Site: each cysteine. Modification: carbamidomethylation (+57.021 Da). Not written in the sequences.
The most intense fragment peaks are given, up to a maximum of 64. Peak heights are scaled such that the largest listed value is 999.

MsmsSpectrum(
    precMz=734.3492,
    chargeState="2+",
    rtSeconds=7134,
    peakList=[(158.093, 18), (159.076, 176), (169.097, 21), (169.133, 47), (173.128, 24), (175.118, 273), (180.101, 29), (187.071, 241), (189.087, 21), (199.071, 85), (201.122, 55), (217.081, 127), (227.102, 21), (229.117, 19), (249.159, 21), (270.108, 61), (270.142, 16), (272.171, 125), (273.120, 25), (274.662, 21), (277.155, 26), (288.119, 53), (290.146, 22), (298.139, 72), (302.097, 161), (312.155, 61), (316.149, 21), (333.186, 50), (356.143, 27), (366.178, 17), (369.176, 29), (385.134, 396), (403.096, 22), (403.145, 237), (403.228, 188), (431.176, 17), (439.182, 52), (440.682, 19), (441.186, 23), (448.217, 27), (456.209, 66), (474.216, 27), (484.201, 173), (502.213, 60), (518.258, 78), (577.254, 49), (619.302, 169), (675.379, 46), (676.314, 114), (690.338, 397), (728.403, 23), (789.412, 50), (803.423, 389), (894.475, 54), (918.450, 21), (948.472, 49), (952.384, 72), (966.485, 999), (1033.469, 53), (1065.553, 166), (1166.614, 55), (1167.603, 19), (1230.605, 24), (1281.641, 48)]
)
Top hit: DADTVYLATDLDR [confident]
Explained intensity: 79% | Cleavages seen: 11 of 12 | Protein's organism: Pseudomonas aeruginosa | Observed mass: 1466.684 Da | Order taken from the database: D1-A2
What each peak is: y8+ = 966.485, y6+ = 690.338, b4-H2O+ = 385.134, y7+ = 803.423, y1+ = 175.118, b2+ = 187.071, b4+ = 403.145, y3+ = 403.228, a2+ = 159.076, b5-H2O+ = 484.201, y5+ = 619.302, y9+ = 1065.553, b3+ = 302.097, internal DT = 217.081, internal DT-H2O = 199.071, y4+ = 518.258, internal DTV-H2O = 298.139, internal ADT-H2O = 270.108, b5+ = 502.213, internal TV = 201.122, internal ADT = 288.119, y8-H2O+ = 948.472, a5+ = 474.216, internal YL = 277.155, y2-NH3+ = 273.120, internal TV-CO = 173.128, y2+ = 290.146, internal DTV = 316.149, internal DT-CO = 189.087, internal YL-CO = 249.159, internal DL = 229.117, y1-NH3+ = 158.093

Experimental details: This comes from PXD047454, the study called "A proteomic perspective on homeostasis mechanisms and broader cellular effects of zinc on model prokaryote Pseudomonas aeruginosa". The biological source of the sample is Pseudomonas aeruginosa PAO1. Sample conditions: material: cells; medium: M9 minimal medium; time: 16 h (mid-log phase). Cleaved with trypsin. Note that the instrument was Q Exactive.